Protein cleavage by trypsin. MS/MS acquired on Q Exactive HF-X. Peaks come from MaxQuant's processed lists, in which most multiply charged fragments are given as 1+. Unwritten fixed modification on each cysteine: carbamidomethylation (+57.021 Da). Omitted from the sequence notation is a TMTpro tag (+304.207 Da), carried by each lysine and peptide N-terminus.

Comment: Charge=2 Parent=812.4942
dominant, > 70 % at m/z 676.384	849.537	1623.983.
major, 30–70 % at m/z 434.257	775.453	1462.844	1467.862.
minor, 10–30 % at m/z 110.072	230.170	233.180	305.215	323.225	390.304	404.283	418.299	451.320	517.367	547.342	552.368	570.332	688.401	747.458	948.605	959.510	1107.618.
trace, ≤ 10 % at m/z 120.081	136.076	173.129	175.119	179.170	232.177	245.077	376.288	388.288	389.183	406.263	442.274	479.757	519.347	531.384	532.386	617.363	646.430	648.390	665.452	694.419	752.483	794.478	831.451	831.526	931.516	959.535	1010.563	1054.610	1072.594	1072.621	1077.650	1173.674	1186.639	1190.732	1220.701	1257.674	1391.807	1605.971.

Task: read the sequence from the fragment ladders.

The precursor is at m/z 812.4942, its charge is 2+, and its neutral mass is 1622.974 Da.

Take water plus a proton (19.018) as the start and read the y series from the C-terminus:
y1 451.320: +432.302 = K(+304.21)
y2 552.368: +101.048 = T
y3 665.452: +113.084 = L/I
y4 752.483: +87.031 = S
y5 849.537: +97.054 = P
y6 948.605: +99.068 = V
y7 1077.650: +129.045 = E
y8 1190.732: +113.082 = L/I
Remainder from the last y ion to MH+: 433.25 = E with the terminal +304.21

b ladder, read from the N-terminal end, beginning with a proton (1.007):
b1 434.257: +433.250 = E with the terminal +304.21
b2 547.342: +113.085 = L/I
b3 676.384: +129.042 = E
b4 775.453: +99.069 = V
b6 959.535: +184.082 = a gap consistent with P + S
b7 1072.621: +113.086 = L/I
b8 1173.674: +101.053 = T
Beyond the last b ion, up to the whole peptide (MH+, less water): 432.30 = K(+304.21)

The match is EIEVPSITK (calculated mass 1622.974 Da). These steps cannot tell L from I.

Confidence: very strong
Fragment matches: 305.22: tag ion; 406.26: a1; 434.26: b1; 451.32: y1; 519.35: a2; 547.34: b2; 552.37: y2; 648.39: a3; 665.45: y3; 676.38: b3; 747.46: a4; 752.48: y4; 775.45: b4; 831.53: y5-H2O; 849.54: y5; 948.61: y6; 959.54: b6; 1054.61: b7-H2O; 1072.62: b7; 1077.65: y7; 1173.67: b8; 1190.73: y8; 1623.98: prec